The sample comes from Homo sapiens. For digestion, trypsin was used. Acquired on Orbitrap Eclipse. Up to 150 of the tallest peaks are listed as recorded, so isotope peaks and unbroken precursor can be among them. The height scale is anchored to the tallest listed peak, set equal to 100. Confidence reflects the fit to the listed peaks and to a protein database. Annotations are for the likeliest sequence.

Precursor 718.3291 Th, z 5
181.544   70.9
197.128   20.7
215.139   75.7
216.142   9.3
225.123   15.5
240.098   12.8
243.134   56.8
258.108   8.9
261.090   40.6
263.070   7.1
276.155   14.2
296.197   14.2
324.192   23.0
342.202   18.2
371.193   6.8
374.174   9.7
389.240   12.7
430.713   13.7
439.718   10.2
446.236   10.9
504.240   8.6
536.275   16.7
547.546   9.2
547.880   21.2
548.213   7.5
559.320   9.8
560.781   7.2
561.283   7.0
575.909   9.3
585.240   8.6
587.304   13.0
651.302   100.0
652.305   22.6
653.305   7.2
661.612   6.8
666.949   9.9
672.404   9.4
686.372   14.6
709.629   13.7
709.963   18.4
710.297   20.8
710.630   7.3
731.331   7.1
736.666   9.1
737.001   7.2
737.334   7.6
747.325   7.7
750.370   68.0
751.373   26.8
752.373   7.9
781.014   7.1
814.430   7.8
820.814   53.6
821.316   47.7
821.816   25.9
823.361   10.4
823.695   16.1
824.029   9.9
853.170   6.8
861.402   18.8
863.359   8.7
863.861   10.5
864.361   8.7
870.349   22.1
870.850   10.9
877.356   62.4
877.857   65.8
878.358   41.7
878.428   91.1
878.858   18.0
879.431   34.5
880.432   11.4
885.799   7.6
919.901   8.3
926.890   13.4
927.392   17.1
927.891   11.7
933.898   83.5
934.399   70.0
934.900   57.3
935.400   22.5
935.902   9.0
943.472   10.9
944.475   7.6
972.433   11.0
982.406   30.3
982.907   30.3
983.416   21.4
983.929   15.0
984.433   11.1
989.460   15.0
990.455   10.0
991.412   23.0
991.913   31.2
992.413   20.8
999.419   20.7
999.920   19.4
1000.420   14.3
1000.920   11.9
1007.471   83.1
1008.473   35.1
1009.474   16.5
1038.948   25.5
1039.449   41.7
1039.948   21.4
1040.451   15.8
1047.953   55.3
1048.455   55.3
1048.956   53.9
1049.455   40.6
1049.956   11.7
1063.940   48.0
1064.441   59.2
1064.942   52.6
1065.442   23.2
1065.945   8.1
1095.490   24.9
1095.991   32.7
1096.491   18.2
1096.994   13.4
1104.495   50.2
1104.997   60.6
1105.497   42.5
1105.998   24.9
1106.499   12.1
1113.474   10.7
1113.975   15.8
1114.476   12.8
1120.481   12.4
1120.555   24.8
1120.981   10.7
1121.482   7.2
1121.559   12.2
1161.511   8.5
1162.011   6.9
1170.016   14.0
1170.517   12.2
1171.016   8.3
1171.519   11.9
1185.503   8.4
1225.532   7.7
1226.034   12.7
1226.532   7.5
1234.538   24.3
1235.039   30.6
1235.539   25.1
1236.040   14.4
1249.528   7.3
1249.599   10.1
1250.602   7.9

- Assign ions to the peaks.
  276.155 -> y2, 389.240 -> y3, 536.275 -> y4, 651.302 -> y5, 750.370 -> y6, 878.428 -> y7, 439.718 -> y7^2+, 1007.471 -> y8, 504.240 -> y8^2+, 1120.555 -> y9, 560.781 -> y9^2+, 1249.599 -> y10, 243.134 -> b2, 342.202 -> b3, 933.898 -> b16^2+, 991.412 -> b17^2+, 1047.953 -> b18^2+, 1104.495 -> b19^2+, 736.666 -> b19^3+, 1170.016 -> b20^2+, 1234.538 -> b21^2+, 823.361 -> b21^3+, 587.304 -> y5-64, 686.372 -> y6-64, 814.430 -> y7-64, 861.402 -> y7-17, 430.713 -> y7-18^2+, 943.472 -> y8-64, 989.460 -> y8-18, 225.123 -> b2-18, 324.192 -> b3-18, 982.406 -> b17-18^2+, 1038.948 -> b18-18^2+, 1039.449 -> b18-17^2+, 1095.490 -> b19-18^2+, 1161.511 -> b20-17^2+, 1225.532 -> b21-18^2+, 1226.034 -> b21-17^2+, 215.139 -> a2, 197.128 -> int. VP, 240.098 -> int. EQ-18, 258.108 -> int. EQ, 261.090 -> int. ME, 263.070 -> int. DM[+15.9949], 371.193 -> int. IEQ, 374.174 -> int. LME, 216.142 -> a2 isotope, 561.283 -> y9^2+ isotope, 652.305 -> y5 isotope, 653.305 -> y5 2nd isotope, 737.001 -> b19^3+ isotope, 737.334 -> b19^3+ 2nd isotope, 751.373 -> y6 isotope, 752.373 -> y6 2nd isotope, 823.695 -> b21^3+ isotope, 824.029 -> b21^3+ 2nd isotope, 879.431 -> y7 isotope, 880.432 -> y7 2nd isotope, 934.399 -> b16^2+ isotope, 934.900 -> b16^2+ 2nd isotope, 935.400 -> b16^2+ 3rd isotope, 944.475 -> y8-64 isotope, 982.907 -> b17-18^2+ isotope, 983.416 -> b17-18^2+ 2nd isotope, 991.913 -> b17^2+ isotope, 992.413 -> b17^2+ 2nd isotope, 1008.473 -> y8 isotope, 1009.474 -> y8 2nd isotope, 1039.948 -> b18-17^2+ isotope, 1040.451 -> b18-17^2+ 2nd isotope, 1048.455 -> b18^2+ isotope, 1048.956 -> b18^2+ 2nd isotope, 1049.455 -> b18^2+ 3rd isotope, 1095.991 -> b19-18^2+ isotope, 1096.491 -> b19-18^2+ 2nd isotope, 1096.994 -> b19-18^2+ 3rd isotope, 1104.997 -> b19^2+ isotope, 1105.497 -> b19^2+ 2nd isotope, 1105.998 -> b19^2+ 3rd isotope, 1121.559 -> y9 isotope, 1162.011 -> b20-17^2+ isotope, 1170.517 -> b20^2+ isotope, 1171.016 -> b20^2+ 2nd isotope, 1171.519 -> b20^2+ 3rd isotope, 1226.532 -> b21-17^2+ isotope, 1235.039 -> b21^2+ isotope, 1235.539 -> b21^2+ 2nd isotope, 1236.040 -> b21^2+ 3rd isotope, 1250.602 -> y10 isotope

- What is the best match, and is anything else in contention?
  EIVPYNMAHNAEHEAC[+57.0215]DLLMEIEQVDM[+15.9949]LEK, 0.99

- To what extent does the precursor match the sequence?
  The expected m/z is 718.3290, making the error +0.1 ppm.

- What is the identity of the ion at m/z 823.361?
  Ion b21^3+ is the peak at m/z 823.361: the first 21 residues (EIVPYNMAHNAEHEACDLLME), charge 3+.

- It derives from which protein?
  26S proteasome non-ATPase regulatory subunit 2 (PSMD2, Q13200), residues 190 to 219.

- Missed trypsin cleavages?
  None present.